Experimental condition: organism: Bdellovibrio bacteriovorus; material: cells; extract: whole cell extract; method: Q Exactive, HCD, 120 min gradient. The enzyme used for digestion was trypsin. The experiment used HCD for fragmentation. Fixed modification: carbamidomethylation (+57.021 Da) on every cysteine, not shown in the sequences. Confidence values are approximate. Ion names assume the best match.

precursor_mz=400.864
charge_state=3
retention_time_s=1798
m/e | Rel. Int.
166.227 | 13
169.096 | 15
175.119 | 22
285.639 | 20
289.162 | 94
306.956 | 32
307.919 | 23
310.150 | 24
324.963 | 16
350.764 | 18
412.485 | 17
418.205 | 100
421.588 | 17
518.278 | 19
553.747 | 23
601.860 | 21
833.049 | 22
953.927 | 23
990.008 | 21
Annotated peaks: 175.119 y1; 289.162 y2; 418.205 y3; 285.639 b5^2+; 310.150 int. THA
Possible identities:
1) ITHAM[+15.9949]NVENR (confidence 90%)
PTMs: oxidation on M5 | Chemical formula: C48H81N17O17S | Calculated monoisotopic mass: 1199.5717 Da | Cleavages seen: 4 of 9 | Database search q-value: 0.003 | Source protein: ABC transporter substrate-binding protein (B9G79_02405, A0A1Z3N540) | Location: 163-172